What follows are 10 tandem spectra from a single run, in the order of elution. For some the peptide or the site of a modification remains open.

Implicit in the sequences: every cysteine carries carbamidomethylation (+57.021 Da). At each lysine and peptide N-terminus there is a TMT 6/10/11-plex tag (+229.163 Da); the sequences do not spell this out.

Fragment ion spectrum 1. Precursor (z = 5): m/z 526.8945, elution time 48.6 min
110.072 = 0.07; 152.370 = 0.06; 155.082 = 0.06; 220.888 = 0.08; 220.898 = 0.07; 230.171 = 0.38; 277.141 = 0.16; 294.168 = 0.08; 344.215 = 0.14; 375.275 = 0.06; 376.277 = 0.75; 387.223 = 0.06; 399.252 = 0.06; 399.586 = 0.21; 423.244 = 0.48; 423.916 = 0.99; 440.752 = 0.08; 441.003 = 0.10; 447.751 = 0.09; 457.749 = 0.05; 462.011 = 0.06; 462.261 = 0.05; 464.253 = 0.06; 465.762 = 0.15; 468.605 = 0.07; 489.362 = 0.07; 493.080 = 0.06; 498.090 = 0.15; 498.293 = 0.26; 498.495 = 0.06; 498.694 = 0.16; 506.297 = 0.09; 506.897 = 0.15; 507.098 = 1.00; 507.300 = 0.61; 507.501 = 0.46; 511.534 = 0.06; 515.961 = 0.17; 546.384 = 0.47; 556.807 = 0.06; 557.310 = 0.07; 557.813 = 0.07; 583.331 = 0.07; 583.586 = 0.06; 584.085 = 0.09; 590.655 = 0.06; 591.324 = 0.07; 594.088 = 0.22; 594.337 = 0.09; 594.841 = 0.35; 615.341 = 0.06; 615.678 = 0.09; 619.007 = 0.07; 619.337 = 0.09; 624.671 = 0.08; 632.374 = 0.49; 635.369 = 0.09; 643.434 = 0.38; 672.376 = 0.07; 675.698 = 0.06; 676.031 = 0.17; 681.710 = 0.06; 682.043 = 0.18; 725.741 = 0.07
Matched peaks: [(376.277, "y1 +K"), (489.362, "y2 +I"), (546.384, "y3 +G"), (643.434, "y4 +P"), (632.374, "y9 2+"), (344.215, "b1 +N"), (635.369, "b7-H3PO4 2+"), (507.300, "prec-H3PO4 5+"), (110.072, "imm(H)"), (230.171, "intact tag"), (507.501, "prec-H3PO4 5+ isotope")]
Top candidate: NVS[Phospho]ERKDHRPETPGIK (0.85)
Molecular formula: C102[13C]12H192N30[15N]3O35P; Neutral mass: 2629.436 Da; Order not fixed by the main ion series: V2-D7, H8-T12

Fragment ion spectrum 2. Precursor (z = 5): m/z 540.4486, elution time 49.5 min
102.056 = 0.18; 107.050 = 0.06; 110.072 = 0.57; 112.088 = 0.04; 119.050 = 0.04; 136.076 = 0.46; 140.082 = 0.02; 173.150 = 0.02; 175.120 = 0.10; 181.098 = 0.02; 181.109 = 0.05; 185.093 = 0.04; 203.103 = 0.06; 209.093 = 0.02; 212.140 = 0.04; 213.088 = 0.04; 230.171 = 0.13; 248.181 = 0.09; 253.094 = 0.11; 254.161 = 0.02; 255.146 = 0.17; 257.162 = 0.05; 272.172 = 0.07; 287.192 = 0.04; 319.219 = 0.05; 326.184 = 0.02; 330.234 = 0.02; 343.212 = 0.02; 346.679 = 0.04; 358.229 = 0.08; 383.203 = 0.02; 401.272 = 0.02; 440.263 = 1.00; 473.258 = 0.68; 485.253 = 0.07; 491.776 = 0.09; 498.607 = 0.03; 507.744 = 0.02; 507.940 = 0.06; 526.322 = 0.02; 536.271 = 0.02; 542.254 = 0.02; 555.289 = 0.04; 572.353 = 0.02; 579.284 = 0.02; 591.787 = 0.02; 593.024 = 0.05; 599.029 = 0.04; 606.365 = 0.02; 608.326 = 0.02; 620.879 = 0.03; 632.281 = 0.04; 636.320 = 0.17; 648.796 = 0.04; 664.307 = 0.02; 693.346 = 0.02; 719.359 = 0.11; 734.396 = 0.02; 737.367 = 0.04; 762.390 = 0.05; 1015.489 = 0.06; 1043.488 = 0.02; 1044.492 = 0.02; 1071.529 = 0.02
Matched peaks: [(175.120, "y1 +R"), (272.172, "y2 +P"), (343.212, "y3 +A"), (440.263, "y4 +P"), (555.289, "y5 +D"), (346.679, "y6 2+ +H"), (1071.529, "y11"), (536.271, "y11 2+"), (485.253, "y14 3+ +PRE"), (287.192, "b1 +G"), (358.229, "b2 +A"), (473.258, "b3 +D"), (636.320, "b4 +Y"), (737.367, "b5 +T"), (254.161, "y2-H2O"), (255.146, "y2-NH3"), (326.184, "y3-NH3"), (591.787, "y12-H2O 2+"), (719.359, "b5-H2O"), (330.234, "a2"), (608.326, "a4"), (185.093, "internal PD-CO"), (213.088, "internal PD"), (253.094, "internal HD"), (383.203, "internal PRE"), (102.056, "imm(E)"), (110.072, "imm(H)"), (112.088, "imm(R-NH3)"), (136.076, "imm(Y)"), (230.171, "intact tag")]
Top candidate: GADYTEPDS[Phospho]PREPPGGAHDPAPR (0.98)
Molecular formula: C109[13C]4H170N32[15N]O42P; Neutral mass: 2697.207 Da; Order not fixed by the main ion series: E6-S9, P10-E12, P13-A17

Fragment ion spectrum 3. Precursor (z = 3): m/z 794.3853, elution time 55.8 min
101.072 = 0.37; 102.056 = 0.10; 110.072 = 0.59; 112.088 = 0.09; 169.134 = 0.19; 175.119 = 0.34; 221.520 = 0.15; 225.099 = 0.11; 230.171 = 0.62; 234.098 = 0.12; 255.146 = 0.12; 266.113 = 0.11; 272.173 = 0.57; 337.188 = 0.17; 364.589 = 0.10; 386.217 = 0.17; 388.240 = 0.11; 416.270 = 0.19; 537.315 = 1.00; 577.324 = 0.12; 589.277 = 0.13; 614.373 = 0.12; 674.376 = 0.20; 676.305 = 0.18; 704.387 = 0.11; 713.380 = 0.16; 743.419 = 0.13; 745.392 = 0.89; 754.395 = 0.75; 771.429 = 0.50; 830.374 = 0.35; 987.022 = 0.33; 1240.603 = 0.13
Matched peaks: [(175.119, "y1 +R"), (272.173, "y2 +P"), (577.324, "y5 +PHA"), (674.376, "y6 +P"), (771.429, "y7 +P"), (386.217, "y7 2+"), (589.277, "y11 2+"), (416.270, "b2 +SV"), (614.373, "b4 +PT"), (743.419, "b5 +E"), (255.146, "y2-NH3"), (754.395, "y7-NH3"), (102.056, "imm(E)"), (110.072, "imm(H)"), (112.088, "imm(R-NH3)"), (230.171, "intact tag")]
Top candidate: SVPTETSEGSPGAT[Phospho]PPPHAPR (0.70); else SVPTETSEGS[Phospho]PGATPPPHAPR (0.10); else SVPTET[Phospho]SEGSPGATPPPHAPR (0.05); else SVPTETS[Phospho]EGSPGATPPPHAPR (0.05)
Neutral mass: 2380.134 Da

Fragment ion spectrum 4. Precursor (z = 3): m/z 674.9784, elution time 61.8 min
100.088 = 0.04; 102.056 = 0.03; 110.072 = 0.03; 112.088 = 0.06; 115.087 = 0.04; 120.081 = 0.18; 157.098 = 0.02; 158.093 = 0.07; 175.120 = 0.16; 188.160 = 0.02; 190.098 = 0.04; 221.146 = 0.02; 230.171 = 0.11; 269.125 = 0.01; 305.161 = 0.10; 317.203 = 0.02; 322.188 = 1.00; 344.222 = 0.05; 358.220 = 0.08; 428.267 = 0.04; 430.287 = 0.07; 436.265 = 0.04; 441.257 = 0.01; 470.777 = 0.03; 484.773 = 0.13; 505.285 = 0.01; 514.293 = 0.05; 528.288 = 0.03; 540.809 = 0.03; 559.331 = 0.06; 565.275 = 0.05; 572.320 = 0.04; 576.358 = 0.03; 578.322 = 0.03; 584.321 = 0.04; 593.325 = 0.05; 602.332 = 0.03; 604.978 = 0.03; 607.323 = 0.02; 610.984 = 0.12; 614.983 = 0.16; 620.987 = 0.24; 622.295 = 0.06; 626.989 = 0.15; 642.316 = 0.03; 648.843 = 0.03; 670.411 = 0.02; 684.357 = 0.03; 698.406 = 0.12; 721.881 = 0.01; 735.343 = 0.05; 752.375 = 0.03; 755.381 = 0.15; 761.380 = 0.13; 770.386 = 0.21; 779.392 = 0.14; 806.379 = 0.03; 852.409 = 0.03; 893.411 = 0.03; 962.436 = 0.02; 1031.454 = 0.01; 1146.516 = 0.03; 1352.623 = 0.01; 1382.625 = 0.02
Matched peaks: [(175.120, "y1 +R"), (322.188, "y2 +F"), (565.275, "y5 +AGD"), (317.203, "b1 +S"), (430.287, "b2 +L"), (559.331, "b3 +E"), (358.220, "b4 2+ +R"), (158.093, "y1-NH3"), (305.161, "y2-NH3"), (735.343, "y7-CH4SO"), (806.379, "y8-CH4SO"), (893.411, "y9-CH4SO"), (698.406, "b4-NH3"), (441.257, "b6-H3PO4 2+"), (484.773, "b7-H3PO4 2+"), (528.288, "b8-H3PO4 2+"), (607.323, "b10-H3PO4 2+"), (642.316, "prec-H3PO4 3+"), (102.056, "imm(E)"), (112.088, "imm(R-NH3)"), (120.081, "imm(F)"), (230.171, "intact tag")]
Top candidate: SLERPS[Phospho]SSASM[Oxidation]AGDFR (0.75); else SLERPSS[Phospho]SASM[Oxidation]AGDFR (0.20)
Neutral mass: 2021.913 Da

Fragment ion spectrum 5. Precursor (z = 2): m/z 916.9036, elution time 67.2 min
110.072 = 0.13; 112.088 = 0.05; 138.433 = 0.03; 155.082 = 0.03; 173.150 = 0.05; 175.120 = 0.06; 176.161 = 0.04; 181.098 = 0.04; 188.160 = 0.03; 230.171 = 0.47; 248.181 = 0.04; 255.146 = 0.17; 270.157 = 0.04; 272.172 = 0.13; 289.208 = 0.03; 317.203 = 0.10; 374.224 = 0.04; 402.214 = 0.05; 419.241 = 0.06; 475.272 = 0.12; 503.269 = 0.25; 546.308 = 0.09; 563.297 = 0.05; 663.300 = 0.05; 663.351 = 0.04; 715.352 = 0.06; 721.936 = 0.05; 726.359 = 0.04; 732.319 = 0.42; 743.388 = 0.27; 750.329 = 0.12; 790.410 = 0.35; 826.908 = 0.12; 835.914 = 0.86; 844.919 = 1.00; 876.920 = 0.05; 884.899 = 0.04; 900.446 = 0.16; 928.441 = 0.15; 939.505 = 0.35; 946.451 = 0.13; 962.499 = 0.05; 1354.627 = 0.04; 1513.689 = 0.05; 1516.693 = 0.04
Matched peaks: [(175.120, "y1 +R"), (272.172, "y2 +P"), (419.241, "y3 +F"), (563.297, "y5 +GS"), (317.203, "b1 +S"), (374.224, "b2 +G"), (503.269, "b3 +E"), (663.300, "b4 +C"), (255.146, "y2-NH3"), (402.214, "y3-NH3"), (743.388, "y7-CH4SO"), (939.505, "y9-CH4SO"), (732.319, "b5-H3PO4"), (928.441, "b7-H3PO4"), (289.208, "a1"), (475.272, "a3"), (884.899, "prec-CH4SO 2+"), (112.088, "imm(R-NH3)"), (230.171, "intact tag")]
Top candidate: SGECS[Phospho]PVPM[Oxidation]GSFPR (0.95); else SGECSPVPM[Oxidation]GS[Phospho]FPR (0.05)
Molecular formula: C71[13C]4H119N19[15N]O27PS2; Neutral mass: 1831.793 Da; Order not fixed by the main ion series: S5-M9, G10-S11

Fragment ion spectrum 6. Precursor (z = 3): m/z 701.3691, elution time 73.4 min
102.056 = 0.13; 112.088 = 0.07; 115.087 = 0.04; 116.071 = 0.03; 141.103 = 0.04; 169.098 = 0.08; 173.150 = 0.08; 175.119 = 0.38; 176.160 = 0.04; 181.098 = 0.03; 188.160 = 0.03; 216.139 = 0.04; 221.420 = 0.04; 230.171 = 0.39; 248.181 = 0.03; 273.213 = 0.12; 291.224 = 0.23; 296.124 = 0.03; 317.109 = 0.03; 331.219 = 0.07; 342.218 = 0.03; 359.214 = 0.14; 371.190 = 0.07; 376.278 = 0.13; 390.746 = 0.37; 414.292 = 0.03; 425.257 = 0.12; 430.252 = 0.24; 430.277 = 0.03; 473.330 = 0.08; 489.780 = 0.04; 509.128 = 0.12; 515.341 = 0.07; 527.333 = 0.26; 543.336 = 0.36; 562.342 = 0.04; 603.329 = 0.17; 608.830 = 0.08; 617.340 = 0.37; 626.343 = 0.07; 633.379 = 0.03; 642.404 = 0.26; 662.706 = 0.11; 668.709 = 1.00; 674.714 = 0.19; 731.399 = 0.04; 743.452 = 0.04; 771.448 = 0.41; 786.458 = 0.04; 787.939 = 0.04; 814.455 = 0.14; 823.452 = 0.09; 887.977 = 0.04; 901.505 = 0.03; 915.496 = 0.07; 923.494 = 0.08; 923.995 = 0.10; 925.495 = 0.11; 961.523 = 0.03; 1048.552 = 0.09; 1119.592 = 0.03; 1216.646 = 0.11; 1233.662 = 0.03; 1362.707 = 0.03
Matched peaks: [(175.119, "y1 +R"), (430.277, "y4 +ALA"), (527.333, "y5 +P"), (342.218, "y6 2+ +R"), (390.746, "y7 2+ +P"), (359.214, "b1 +E"), (430.252, "b2 +A"), (543.336, "b3 +L"), (642.404, "b4 +V"), (771.448, "b5 +E"), (425.257, "y8-H3PO4 2+"), (489.780, "y9-H3PO4 2+"), (1233.662, "y12-H3PO4"), (617.340, "y12-H3PO4 2+"), (1362.707, "y13-H3PO4"), (731.399, "y14-H3PO4 2+"), (787.939, "y15-H3PO4 2+"), (915.496, "b16-H3PO4 2+"), (331.219, "a1"), (515.341, "a3"), (743.452, "a5"), (668.709, "prec-H3PO4 3+"), (141.103, "internal PA-CO"), (169.098, "internal PA"), (102.056, "imm(E)"), (112.088, "imm(R-NH3)"), (230.171, "intact tag")]
Top candidate: EALVEPASES[Phospho]PRPALAR (0.99)
Molecular formula: C85[13C]4H150N24[15N]O31P; Neutral mass: 2101.085 Da; Order not fixed by the main ion series: P6-S10, A14-A16

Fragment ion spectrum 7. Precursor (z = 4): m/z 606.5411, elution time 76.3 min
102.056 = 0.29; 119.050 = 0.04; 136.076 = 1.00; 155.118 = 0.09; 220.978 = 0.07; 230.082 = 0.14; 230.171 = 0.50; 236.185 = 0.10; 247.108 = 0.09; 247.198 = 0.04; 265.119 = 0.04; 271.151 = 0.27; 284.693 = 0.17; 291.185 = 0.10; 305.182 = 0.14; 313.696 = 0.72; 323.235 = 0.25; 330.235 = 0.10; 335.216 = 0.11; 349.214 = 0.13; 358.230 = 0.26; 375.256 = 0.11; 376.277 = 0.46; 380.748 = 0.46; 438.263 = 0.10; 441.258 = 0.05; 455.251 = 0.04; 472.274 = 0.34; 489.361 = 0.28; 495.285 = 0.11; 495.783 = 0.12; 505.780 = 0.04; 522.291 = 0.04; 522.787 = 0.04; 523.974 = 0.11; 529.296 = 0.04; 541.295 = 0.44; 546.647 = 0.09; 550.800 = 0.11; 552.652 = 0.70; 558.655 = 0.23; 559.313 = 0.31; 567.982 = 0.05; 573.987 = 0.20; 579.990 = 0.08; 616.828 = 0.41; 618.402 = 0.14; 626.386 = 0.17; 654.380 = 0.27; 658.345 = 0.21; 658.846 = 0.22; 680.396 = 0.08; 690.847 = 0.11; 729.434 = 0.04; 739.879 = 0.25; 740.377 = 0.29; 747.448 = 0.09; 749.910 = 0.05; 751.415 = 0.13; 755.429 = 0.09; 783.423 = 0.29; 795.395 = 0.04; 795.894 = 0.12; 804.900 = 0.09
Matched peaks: [(376.277, "y1 +K"), (489.361, "y2 +L"), (323.235, "y3 2+ +R"), (380.748, "y4 2+ +D"), (438.263, "y5 2+ +D"), (495.285, "y6 2+ +N"), (559.313, "y7 2+ +Q"), (616.828, "y8 2+ +D"), (358.230, "b1 +Q"), (472.274, "b2 +N"), (550.800, "y7-NH3 2+"), (455.251, "b2-NH3"), (541.295, "b3-H3PO4"), (654.380, "b4-H3PO4"), (783.423, "b5-H3PO4"), (330.235, "a1"), (102.056, "imm(E)"), (136.076, "imm(Y)"), (230.171, "intact tag"), (495.783, "y6 2+ isotope")]
Top candidate: QNS[Phospho]LEYM[Oxidation]DQNDDRLK (0.99)
Molecular formula: C92[13C]8H162N25[15N]2O38PS; Neutral mass: 2422.135 Da; Order not fixed by the main ion series: S3-M7

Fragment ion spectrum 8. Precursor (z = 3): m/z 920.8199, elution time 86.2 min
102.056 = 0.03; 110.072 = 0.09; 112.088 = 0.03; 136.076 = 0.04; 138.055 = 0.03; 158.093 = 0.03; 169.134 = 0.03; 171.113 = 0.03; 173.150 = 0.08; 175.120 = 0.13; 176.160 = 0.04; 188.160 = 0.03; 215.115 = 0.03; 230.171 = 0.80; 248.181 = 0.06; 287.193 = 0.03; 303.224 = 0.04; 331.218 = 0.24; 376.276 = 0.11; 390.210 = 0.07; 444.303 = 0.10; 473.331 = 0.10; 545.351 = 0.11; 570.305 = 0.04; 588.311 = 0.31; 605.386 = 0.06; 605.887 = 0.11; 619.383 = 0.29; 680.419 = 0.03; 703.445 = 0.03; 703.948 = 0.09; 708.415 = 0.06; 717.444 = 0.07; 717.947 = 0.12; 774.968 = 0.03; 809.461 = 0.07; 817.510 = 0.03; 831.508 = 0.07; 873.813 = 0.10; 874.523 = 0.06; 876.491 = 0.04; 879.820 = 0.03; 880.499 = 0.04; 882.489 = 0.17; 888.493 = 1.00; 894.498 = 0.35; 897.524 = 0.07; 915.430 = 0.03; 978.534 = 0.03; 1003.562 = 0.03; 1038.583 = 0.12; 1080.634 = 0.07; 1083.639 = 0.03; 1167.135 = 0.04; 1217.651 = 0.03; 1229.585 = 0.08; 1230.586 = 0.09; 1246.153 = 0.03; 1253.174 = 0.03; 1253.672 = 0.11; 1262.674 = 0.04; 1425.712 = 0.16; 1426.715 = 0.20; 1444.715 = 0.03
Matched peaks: [(175.120, "y1 +R"), (390.210, "y4 +GTG"), (588.311, "y6 +PT"), (331.218, "b1 +T"), (444.303, "b2 +L"), (545.351, "b3 +T"), (708.415, "b4 +Y"), (809.461, "b5 +T"), (880.499, "b6 +A"), (619.383, "b7 2+ +K"), (717.444, "b9 2+ +PV"), (874.523, "b13 2+"), (1003.562, "b17 2+"), (158.093, "y1-NH3"), (215.115, "y2-NH3"), (570.305, "y6-H2O"), (915.430, "y11-H3PO4"), (1229.585, "y15-H3PO4"), (1425.712, "y17-H3PO4"), (303.224, "a1"), (680.419, "a4"), (112.088, "imm(R-NH3)"), (136.076, "imm(Y)"), (230.171, "intact tag"), (1230.586, "y15-H3PO4 isotope"), (1426.715, "y17-H3PO4 isotope")]
Top candidate: TLTYTAKPVGGLSGSGGS[Phospho]PTGTGR (0.90); else TLTYTAKPVGGLSGS[Phospho]GGSPTGTGR (0.05)
Molecular formula: C110[13C]8H197N30[15N]2O41P; Neutral mass: 2759.438 Da; Order not fixed by the main ion series: P8-V9, G10-S13, G14-G17, P19-T20, G21-G23

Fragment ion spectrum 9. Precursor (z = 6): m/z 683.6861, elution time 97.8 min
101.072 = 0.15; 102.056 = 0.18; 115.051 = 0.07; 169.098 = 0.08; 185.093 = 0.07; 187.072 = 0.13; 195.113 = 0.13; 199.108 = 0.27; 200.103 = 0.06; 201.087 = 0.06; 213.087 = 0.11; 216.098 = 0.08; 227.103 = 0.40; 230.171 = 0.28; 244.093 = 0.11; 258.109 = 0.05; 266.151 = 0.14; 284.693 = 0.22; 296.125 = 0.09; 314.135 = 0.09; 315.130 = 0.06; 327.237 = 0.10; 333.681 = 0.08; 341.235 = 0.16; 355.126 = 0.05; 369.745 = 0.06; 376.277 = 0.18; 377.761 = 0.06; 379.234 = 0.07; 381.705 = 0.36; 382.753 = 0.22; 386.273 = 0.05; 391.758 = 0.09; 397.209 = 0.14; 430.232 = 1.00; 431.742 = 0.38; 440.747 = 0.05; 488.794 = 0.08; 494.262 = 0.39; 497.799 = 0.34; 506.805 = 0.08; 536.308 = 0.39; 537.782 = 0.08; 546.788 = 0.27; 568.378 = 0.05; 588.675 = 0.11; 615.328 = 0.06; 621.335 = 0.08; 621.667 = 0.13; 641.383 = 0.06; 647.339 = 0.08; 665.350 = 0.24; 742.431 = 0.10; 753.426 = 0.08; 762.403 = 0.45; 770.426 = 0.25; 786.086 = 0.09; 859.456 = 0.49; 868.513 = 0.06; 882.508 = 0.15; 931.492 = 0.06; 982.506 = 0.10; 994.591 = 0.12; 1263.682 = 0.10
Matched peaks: [(376.277, "y1 +K"), (536.308, "y2 +C"), (665.350, "y3 +E"), (762.403, "y4 +P"), (381.705, "y4 2+"), (859.456, "y5 +P"), (430.232, "y5 2+"), (494.262, "y6 2+ +Q"), (386.273, "b1 +R"), (333.681, "b3 2+ +LS[Phospho]"), (440.747, "b5 2+ +LT"), (546.788, "b7 2+ +PD"), (931.492, "b12 2+"), (621.335, "b12 3+"), (647.339, "y3-H2O"), (568.378, "b3-H3PO4"), (284.693, "b3-H3PO4 2+"), (341.235, "b4-H3PO4 2+"), (391.758, "b5-H3PO4 2+"), (431.742, "b5-H2O 2+"), (994.591, "b7-H3PO4"), (497.799, "b7-H3PO4 2+"), (537.782, "b7-H2O 2+"), (882.508, "b12-H3PO4 2+"), (115.051, "internal GG"), (169.098, "internal PA"), (185.093, "internal PD-CO"), (187.072, "internal GE"), (195.113, "internal PP"), (199.108, "internal TP"), (200.103, "internal AQ"), (201.087, "internal EA"), (213.087, "internal PD"), (216.098, "internal SQ"), (227.103, "internal PE"), (244.093, "internal GGE"), (258.109, "internal GEA"), (266.151, "internal PPA"), (296.125, "internal TPD-H2O"), (314.135, "internal TPD"), (315.130, "internal GGEA"), (379.234, "internal PPAL"), (397.209, "internal PALD"), (641.383, "internal PEKG"), (770.426, "internal PEKGE"), (101.072, "imm(Q)"), (102.056, "imm(E)"), (230.171, "intact tag"), (621.667, "b12 3+ isotope")]
Top candidate: RLS[Phospho]LTPDPEKGEPPALDPESQGGEAQPPECK (0.90)
Molecular formula: C165[13C]12H286N42[15N]3O61PS; Neutral mass: 4096.073 Da; Order not fixed by the main ion series: L2-S3, L4-T5, P6-D7, P8-E12, P13-A25

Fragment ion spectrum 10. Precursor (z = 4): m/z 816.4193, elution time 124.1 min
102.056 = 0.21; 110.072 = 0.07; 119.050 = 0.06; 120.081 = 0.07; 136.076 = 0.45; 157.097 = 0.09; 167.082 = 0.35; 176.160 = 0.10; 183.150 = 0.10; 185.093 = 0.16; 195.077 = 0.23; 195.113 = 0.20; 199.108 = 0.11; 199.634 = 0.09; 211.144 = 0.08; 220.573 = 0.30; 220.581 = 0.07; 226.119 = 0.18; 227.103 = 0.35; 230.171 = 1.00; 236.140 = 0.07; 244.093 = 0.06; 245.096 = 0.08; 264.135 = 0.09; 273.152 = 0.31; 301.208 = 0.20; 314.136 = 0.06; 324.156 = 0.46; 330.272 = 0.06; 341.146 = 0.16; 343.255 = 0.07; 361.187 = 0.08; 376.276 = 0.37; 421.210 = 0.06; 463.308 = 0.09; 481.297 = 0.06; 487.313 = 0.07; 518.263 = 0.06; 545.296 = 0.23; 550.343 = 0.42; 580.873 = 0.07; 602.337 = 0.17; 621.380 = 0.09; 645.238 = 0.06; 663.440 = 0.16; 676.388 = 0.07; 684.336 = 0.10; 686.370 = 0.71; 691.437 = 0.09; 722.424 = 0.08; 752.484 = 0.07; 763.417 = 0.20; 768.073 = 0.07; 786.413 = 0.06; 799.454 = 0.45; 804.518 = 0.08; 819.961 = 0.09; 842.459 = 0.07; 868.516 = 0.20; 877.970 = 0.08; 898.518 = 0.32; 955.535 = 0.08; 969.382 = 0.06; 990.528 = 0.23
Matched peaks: [(376.276, "y1 +K"), (463.308, "y2 +S"), (550.343, "y3 +S"), (621.380, "y4 +A"), (722.424, "y5 +T"), (842.459, "y11 2+"), (343.255, "b1 +L"), (686.370, "b4 +NND"), (799.454, "b5 +L"), (898.518, "b6 +V"), (955.535, "b7 +G"), (602.337, "internal KED"), (102.056, "imm(E)"), (230.171, "intact tag")]
Top candidate: LNNDLVGS[Phospho]TENLLKEDSCTASSK (0.50); else LNNDLVGST[Phospho]ENLLKEDSCTASSK (0.30); else LNNDLVGSTENLLKEDS[Phospho]CTASSK (0.15)
Neutral mass: 3261.648 Da

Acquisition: The sample derives from Mus musculus. Recorded for this sample: method: TMT labelled, phosphopeptide enrichment, LC-MS/MS. The protease used was trypsin. The spectra were recorded with HCD fragmentation.